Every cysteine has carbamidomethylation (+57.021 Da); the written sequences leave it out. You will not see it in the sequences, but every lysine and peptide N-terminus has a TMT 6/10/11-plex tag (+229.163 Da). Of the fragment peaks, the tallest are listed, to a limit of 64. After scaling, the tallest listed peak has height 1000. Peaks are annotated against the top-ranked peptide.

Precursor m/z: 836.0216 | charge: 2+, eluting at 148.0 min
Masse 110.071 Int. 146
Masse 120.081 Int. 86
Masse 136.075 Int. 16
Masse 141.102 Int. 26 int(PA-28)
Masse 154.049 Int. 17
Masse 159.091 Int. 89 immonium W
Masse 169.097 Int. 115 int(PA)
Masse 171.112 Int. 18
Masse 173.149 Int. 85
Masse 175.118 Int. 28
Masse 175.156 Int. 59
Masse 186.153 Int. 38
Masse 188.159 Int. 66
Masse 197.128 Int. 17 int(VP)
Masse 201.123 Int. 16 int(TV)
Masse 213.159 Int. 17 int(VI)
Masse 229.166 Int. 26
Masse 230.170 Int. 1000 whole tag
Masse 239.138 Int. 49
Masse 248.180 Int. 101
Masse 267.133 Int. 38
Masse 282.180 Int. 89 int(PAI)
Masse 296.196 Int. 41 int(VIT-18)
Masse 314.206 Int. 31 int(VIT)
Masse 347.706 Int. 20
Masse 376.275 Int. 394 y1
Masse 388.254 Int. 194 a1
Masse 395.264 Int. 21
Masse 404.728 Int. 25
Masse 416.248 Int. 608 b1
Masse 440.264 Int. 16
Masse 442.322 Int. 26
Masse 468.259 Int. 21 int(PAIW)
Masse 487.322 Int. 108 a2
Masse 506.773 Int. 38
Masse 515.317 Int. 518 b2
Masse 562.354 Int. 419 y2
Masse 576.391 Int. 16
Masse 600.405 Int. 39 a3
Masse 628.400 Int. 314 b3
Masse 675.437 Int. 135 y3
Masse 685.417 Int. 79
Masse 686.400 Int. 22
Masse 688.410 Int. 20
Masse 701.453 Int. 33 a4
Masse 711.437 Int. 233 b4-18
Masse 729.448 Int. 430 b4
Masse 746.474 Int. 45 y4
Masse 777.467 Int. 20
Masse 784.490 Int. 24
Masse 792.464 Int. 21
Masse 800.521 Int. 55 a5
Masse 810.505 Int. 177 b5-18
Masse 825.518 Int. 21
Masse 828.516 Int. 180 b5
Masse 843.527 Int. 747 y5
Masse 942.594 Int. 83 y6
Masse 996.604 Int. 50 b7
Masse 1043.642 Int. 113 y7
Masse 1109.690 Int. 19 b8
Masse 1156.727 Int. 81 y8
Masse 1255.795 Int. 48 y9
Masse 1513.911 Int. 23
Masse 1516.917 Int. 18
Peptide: WVITVPAIWK
How sure: 0.80
Not ruled out: WVLTVPAIWK (0.15)
I/L variants: identical fragment masses.
Observed mass: 1670.029 Da

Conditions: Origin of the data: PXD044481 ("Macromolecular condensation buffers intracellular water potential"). Sample: Mus musculus. Protease for the digest: trypsin. The instrument was Q Exactive, and the fragmentation method was HCD.